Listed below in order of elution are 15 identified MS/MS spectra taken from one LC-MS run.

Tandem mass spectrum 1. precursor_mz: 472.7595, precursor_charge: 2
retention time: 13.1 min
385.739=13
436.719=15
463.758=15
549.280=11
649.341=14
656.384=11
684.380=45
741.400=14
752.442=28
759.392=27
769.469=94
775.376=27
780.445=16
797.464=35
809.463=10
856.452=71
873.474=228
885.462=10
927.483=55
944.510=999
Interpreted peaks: y5 = 549.28, y8 +PAR = 873.47, y7-NH3 = 759.39, y8-NH3 = 856.45, prec-H2O(2+) = 463.76, prec = 944.51
Leading candidate: APARTMARA - 90%
Neutral mass: 943.504 Da

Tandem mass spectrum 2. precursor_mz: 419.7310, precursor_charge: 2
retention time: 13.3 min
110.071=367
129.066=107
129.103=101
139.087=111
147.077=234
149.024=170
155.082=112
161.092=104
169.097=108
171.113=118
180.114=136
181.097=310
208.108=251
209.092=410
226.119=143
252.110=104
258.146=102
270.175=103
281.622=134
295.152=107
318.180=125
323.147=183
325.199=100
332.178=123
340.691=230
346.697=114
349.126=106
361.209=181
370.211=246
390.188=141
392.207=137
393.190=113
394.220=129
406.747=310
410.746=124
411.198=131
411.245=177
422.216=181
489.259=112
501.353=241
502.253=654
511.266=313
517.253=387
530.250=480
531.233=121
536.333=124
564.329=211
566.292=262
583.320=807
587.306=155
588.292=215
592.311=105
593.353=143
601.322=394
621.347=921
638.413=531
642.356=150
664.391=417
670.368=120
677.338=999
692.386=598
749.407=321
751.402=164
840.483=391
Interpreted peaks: y2 +GA = 147.08, y8 = 670.37, b2 +AP = 169.10, b3 +R = 325.20, b6 +PAA = 564.33, b7 +G = 621.35, b8 +A = 692.39, b8(2+) = 346.70, b9 +G = 749.41, y2-H2O = 129.07, a6 = 536.33, a7 = 593.35, a8 = 664.39
Leading candidate: APRPAAGAGA - 99%
Neutral mass: 837.447 Da

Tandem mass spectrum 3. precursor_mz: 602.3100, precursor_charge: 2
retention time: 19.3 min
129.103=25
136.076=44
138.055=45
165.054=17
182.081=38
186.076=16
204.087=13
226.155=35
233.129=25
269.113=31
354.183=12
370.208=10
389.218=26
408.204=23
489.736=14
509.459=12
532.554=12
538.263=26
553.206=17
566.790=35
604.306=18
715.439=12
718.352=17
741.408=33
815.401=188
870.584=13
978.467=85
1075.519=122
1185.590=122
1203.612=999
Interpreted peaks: y6 = 604.31, y7 +N = 718.35, y8 +P = 815.40, y8(2+) = 408.20, y9 +Y = 978.47, y9(2+) = 489.74, y10 +P = 1075.52, y10(2+) = 538.26, b2 +KP = 226.16, b3 +Y = 389.22, prec = 1203.61, Imm-Y = 136.08
Leading candidate: KPYPNSEAARA - 99%
Neutral mass: 1202.605 Da

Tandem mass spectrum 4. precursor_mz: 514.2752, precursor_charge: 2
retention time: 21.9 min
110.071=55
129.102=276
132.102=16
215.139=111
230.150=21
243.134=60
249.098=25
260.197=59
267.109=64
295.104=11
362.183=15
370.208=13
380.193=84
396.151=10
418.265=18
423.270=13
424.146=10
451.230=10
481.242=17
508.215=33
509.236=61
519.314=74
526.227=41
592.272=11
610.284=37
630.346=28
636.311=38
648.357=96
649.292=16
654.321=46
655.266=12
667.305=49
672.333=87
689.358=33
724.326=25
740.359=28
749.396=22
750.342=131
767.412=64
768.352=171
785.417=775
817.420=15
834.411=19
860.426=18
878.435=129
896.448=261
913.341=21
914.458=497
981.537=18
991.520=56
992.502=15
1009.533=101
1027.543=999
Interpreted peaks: y1 +I = 132.10, y2 +K = 260.20, y4 +GT = 418.27, y5 +T = 519.31, y6 +E = 648.36, y7 +H = 785.42, y8 +E = 914.46, b2 +IE = 243.13, b3 +H = 380.19, b4 +E = 509.24, b5 +T = 610.28, b6 +G = 667.31, b7 +T = 768.35, b8 +K = 896.45, y6-H2O = 630.35, y7-H2O = 767.41, b3-H2O = 362.18, b5-H2O = 592.27, b6-H2O = 649.29, b7-H2O = 750.34, b8-H2O = 878.44, a2 = 215.14, a4 = 481.24, a7 = 740.36, prec = 1027.54, internal TK = 230.15, internal EH-H2O = 249.10, internal EH = 267.11, internal EHE = 396.15, Imm-H = 110.07
Leading candidate: IEHETGTKI - 99%
Neutral mass: 1026.536 Da

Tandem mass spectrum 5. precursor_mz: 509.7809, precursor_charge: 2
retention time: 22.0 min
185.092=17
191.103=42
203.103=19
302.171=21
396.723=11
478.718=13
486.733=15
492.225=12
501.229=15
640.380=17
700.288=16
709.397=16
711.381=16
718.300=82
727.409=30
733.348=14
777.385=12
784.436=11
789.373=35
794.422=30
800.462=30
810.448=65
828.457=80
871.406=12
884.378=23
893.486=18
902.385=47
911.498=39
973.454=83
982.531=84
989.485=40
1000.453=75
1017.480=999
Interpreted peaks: y2 +TA = 191.10, b6 = 640.38, b7 +S = 727.41, b8 +T = 828.46, b7-H2O = 709.40, b8-H2O = 810.45, b9-H2O = 911.50, a8 = 800.46
Leading candidate: VPRTVSSTTA - 90%
Neutral mass: 1017.547 Da

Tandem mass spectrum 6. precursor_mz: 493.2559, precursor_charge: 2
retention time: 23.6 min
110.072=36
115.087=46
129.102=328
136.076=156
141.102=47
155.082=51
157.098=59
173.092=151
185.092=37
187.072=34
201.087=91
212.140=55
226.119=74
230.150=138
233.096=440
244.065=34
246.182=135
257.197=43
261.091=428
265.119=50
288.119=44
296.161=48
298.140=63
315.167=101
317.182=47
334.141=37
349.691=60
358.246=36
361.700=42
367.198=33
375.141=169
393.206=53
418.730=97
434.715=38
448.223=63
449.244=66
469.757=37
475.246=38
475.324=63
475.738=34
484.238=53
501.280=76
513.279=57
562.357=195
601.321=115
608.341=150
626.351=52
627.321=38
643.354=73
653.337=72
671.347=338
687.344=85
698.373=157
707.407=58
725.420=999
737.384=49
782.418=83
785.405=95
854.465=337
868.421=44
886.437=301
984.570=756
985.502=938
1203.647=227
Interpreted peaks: y2 +KV = 246.18, y4 +TK = 475.32, y5 +S = 562.36, y6 +Y = 725.42, y7 +E = 854.47, b2 +ME = 261.09, b7 = 868.42, b7(2+) = 434.72, y6-H2O = 707.41, y7-H2O(2+) = 418.73, a2 = 233.10, prec = 985.50, internal STK = 317.18, internal TKK = 358.25, Imm-Y = 136.08
Leading candidate: MEYSTKKV - 99%
Neutral mass: 984.497 Da

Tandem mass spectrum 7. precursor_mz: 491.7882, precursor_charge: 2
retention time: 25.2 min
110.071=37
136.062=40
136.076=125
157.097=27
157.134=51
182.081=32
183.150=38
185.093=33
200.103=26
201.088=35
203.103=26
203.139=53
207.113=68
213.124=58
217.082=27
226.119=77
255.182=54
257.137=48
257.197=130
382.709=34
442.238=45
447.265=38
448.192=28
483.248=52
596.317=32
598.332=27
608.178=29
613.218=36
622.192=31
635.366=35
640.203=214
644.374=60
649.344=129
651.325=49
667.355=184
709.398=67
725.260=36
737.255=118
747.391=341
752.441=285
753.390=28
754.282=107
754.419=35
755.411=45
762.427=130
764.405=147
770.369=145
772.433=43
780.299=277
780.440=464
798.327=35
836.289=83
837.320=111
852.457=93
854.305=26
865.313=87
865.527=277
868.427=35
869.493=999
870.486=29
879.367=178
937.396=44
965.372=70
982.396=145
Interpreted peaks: y2 +IA = 203.14, y6 = 644.37, y7 +Q = 772.43, y8 +P = 869.49, b6 = 709.40, b7 +A = 780.44, b8(2+) +I = 447.27, y7-NH3 = 755.41, y8-NH3 = 852.46, b7-H2O = 762.43, a2 = 183.15, a7 = 752.44, internal PQNQK = 596.32, internal PQNQKA = 667.36
Leading candidate: IPQNQKAIA - 99%
Neutral mass: 981.562 Da

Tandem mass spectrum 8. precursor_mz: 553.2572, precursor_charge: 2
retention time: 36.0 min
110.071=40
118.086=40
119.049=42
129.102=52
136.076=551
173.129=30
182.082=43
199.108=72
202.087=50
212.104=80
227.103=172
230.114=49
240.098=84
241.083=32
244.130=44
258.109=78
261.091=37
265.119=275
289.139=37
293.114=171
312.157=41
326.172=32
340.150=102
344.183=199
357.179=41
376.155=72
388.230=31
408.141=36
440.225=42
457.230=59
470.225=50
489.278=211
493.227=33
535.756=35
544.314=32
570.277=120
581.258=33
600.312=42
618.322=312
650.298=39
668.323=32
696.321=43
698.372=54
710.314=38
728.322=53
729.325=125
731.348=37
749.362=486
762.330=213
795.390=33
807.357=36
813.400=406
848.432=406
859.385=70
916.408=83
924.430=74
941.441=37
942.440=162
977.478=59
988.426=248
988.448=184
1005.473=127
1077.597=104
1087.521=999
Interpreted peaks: y1 +V = 118.09, y3 +PE = 344.18, y5 +PE = 570.28, y6 +K = 698.37, y7 +D = 813.40, y8 +E = 942.44, b2 +YE = 293.11, b3 +D = 408.14, b6 +KPE = 762.33, b7 +P = 859.39, b8 +E = 988.43, y3-H2O = 326.17, y7-H2O = 795.39, y8-H2O = 924.43, a2 = 265.12, internal EDKP = 470.23, Imm-Y = 136.08
Leading candidate: YEDKPEPEV - 99%
Neutral mass: 1104.500 Da
Likely also present: QEVMETNRV, 2+, precursor 553.27. Ions: b2 = 258.11, b3 = 357.18, y3 = 388.23, y4 = 489.28, y5 = 618.32, y6 = 749.36, y7 = 848.43, y8 = 977.48, b8 = 988.45

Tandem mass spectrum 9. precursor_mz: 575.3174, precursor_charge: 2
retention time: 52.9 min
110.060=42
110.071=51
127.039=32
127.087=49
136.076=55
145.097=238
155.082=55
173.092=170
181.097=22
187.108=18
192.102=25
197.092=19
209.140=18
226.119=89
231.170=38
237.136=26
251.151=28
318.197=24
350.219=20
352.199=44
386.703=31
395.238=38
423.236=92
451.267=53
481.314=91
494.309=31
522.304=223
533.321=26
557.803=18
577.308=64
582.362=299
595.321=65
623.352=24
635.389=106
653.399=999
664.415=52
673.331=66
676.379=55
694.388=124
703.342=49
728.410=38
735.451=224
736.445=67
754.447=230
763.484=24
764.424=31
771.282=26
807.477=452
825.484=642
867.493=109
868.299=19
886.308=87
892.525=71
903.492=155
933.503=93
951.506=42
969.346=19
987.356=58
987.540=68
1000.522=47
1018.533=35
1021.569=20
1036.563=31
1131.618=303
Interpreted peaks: y5 = 664.42, y6 +V = 763.48, y7 +E = 892.53, y8 +E = 1021.57, b8 = 1018.53, b8-H2O = 1000.52
Leading candidate: QEEVFRTKI - 90%
Neutral mass: 1148.620 Da

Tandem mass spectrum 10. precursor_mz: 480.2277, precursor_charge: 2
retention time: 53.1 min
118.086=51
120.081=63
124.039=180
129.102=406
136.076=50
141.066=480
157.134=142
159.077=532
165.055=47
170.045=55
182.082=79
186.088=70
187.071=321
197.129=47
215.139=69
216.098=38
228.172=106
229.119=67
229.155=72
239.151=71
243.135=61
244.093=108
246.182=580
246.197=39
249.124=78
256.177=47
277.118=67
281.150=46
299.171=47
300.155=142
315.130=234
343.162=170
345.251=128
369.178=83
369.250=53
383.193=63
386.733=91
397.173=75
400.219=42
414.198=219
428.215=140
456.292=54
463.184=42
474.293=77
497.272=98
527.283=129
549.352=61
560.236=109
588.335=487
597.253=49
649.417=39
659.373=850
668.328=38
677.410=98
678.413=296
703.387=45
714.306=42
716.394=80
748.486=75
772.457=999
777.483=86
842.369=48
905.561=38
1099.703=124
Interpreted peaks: y1 +V = 118.09, y4 +PGQ = 400.22, y5 +P = 497.27, b2 +FE = 277.12, b4 +AD = 463.18, b5 +P = 560.24, b7 +PG = 714.31, b8 +Q = 842.37, y2-NH3 = 229.12, y4-NH3 = 383.19, a2 = 249.12, Imm-F = 120.08
Leading candidate: FEADPPGQV - 90%
Neutral mass: 958.441 Da
Likely also present: GELANEVKV, 2+, precursor 479.76. Ions: b2 = 187.07, y2 = 246.18, b3 = 300.16, y3 = 345.25, y4 = 474.29, y5 = 588.34, y6 = 659.37, y7 = 772.46

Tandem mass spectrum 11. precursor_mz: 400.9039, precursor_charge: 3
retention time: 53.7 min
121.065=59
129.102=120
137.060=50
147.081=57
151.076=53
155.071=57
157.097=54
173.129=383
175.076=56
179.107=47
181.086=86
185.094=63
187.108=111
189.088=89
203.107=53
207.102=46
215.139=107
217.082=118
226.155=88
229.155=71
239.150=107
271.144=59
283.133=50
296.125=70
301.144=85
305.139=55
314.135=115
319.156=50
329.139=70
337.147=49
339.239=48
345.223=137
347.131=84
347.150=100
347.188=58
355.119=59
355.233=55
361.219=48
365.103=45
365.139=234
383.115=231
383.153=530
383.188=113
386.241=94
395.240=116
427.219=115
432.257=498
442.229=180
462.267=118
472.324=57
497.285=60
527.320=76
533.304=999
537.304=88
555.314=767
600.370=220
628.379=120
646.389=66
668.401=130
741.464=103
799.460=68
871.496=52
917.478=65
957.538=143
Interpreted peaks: y3 +VRA = 345.22, y4 +S = 432.26, y5 +T = 533.30, y6 +L = 646.39, b2 +KP = 226.16, b3(2+) +S = 157.10, b4 +E = 442.23, b5 +L = 555.31, b6 +L = 668.40, y6-H2O = 628.38, y7-H2O = 741.46, y8-NH3 = 871.50, y9-H2O = 957.54, b5-H2O = 537.30, a5 = 527.32, internal PS = 185.09, internal SV = 187.11, internal TS = 189.09, internal LT = 215.14, internal SE = 217.08, internal PSE-H2O = 296.13, internal PSE = 314.14, internal PSEL = 427.22
Leading candidate: KPSELLTSVRA - 99%
Neutral mass: 1199.690 Da

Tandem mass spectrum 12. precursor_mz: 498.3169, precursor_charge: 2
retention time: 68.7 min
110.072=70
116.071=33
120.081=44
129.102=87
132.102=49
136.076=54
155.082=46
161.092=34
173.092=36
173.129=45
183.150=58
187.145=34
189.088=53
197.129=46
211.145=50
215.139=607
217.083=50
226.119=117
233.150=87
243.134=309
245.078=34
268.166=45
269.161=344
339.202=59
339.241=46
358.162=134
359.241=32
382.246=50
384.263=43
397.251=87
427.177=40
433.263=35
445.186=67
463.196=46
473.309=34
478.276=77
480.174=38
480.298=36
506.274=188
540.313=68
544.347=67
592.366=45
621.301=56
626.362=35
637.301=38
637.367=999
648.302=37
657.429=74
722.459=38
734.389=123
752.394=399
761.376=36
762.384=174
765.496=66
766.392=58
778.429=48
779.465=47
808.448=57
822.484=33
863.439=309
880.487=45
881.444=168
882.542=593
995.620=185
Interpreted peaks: y2 +AA = 161.09, y5 +AKI = 473.31, y6 +A = 544.35, y7 +I = 657.43, y9 +PQ = 882.54, b2 +LP = 211.15, b3 +Q = 339.20, b7 = 722.46, y4-H2O = 384.26, y9-NH3(2+) = 433.26, a2 = 183.15, prec = 995.62
Leading candidate: LPQIAAKIAA - 90%
Neutral mass: 994.619 Da
Likely also present: IEDPGTLHI, 2+, precursor 497.76. Ions: y1 = 132.10, b2 = 243.13, y2 = 269.16, b3 = 358.16, y3 = 382.25, y5 = 540.31, y6 = 637.37, y7 = 752.39

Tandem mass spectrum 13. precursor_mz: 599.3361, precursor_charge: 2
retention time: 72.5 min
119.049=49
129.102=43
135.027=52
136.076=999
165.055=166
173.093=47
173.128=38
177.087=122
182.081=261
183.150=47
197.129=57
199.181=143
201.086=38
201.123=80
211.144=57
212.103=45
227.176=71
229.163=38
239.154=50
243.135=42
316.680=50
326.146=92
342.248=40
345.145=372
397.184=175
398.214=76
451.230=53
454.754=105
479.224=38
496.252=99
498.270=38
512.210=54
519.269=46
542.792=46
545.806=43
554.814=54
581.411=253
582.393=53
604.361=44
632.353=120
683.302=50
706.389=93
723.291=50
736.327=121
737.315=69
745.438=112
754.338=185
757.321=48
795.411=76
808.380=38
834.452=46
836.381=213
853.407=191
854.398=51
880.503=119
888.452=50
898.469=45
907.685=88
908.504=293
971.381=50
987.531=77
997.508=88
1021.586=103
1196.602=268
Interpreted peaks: y2 +SA = 177.09, y8 = 888.45, y9 +V = 987.53, y10(2+) +P = 542.79, b2 +LP = 211.14, b6 = 632.35, b6(2+) = 316.68, b7 +I = 745.44, b8 +Y = 908.50, b8(2+) = 454.75, b9 +L = 1021.59, b10(2+) +S = 554.81, b10-H2O(2+) = 545.81, a2 = 183.15, a6 = 604.36, a8 = 880.50, internal PVGQH = 519.27, Imm-Y = 136.08
Leading candidate: LPVGQHIYLSA - 99%
Neutral mass: 1196.658 Da

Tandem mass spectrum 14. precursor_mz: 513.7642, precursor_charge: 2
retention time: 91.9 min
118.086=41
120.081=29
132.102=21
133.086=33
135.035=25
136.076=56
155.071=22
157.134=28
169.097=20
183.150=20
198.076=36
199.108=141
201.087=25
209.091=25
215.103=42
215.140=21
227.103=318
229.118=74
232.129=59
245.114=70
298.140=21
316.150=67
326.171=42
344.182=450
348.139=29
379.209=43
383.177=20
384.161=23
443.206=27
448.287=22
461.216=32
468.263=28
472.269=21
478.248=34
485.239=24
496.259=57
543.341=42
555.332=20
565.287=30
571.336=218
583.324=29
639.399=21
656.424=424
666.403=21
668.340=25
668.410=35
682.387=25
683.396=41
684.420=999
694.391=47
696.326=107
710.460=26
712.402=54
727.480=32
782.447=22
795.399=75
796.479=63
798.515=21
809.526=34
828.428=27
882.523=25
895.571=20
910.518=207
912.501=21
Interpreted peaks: y1 +V = 118.09, y2 +N = 232.13, b4 = 379.21, b5 +W = 565.29, b6 +M = 696.33, b7 +V = 795.40, y2-NH3 = 215.10
Leading candidate: GLHAWMVNV - 90%
Neutral mass: 1025.514 Da

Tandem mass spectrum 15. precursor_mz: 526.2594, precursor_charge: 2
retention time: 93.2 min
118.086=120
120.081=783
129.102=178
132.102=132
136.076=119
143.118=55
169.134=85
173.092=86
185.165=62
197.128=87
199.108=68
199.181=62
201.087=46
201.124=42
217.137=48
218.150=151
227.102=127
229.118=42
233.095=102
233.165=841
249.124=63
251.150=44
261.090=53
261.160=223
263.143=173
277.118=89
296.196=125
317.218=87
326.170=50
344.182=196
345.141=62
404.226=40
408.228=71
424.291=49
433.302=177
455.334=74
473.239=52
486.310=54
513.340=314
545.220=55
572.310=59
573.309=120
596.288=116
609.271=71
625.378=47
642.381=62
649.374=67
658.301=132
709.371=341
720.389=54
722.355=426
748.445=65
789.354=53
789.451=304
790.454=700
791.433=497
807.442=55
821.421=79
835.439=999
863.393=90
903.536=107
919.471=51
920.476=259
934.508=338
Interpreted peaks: y1 +I = 132.10, y6 = 720.39, y7 +A = 791.43, y8 +E = 920.48, b2 +ME = 261.09, b7 = 863.39, a2 = 233.10
Leading candidate: MEAMRIMGI - 90%
Neutral mass: 1050.504 Da

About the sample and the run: Sample species: Homo sapiens. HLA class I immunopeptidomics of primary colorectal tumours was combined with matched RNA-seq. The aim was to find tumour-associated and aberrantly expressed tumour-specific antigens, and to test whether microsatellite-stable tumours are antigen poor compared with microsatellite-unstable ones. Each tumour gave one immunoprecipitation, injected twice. Sample details: material: primary tumor tissue (large intestine); clinical group: mucinous adenocarcinoma; extract: HLA class I peptides (W6/32 immunoprecipitation). The samples were not digested with a protease. Instrument for these spectra: Orbitrap Ascend.